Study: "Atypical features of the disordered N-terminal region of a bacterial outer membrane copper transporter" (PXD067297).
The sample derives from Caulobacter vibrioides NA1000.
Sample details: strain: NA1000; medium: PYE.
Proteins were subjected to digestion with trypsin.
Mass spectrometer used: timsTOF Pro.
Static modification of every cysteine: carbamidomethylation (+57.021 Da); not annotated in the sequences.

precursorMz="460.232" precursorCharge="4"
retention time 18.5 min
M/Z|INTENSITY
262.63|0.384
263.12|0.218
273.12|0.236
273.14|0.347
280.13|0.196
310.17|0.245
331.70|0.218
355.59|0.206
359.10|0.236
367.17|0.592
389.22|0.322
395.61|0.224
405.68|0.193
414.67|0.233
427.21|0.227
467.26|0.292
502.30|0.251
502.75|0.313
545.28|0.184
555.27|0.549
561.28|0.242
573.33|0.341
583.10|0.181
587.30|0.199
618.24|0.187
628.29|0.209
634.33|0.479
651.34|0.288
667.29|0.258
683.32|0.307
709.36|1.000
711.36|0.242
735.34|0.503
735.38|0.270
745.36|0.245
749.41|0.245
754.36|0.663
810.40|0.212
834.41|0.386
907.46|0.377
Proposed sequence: VGAHTPAEAPPTGFDDKK
Match probability: 0.90
Alternative assignments: none
Modified residues: none
Molecular formula: C81H124N22O27
Calculated mass: 1836.9006 Da
Explained intensity: 28%
Cleavages seen: 6 of 17
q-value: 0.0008
From protein: Carboxy-terminal processing protease (CCNA_03548, A0A0H3CF90)
Location: 396-413
Species: Caulobacter vibrioides
Precursor neutral mass: 1836.899 Da
Peak annotations: y9++ = 502.75, b6-H2O = 545.28, y16+++ = 561.28, b7 = 634.33, y6 = 709.36, b8-H2O = 745.36, y7 = 810.40, b9 = 834.41, y8 = 907.46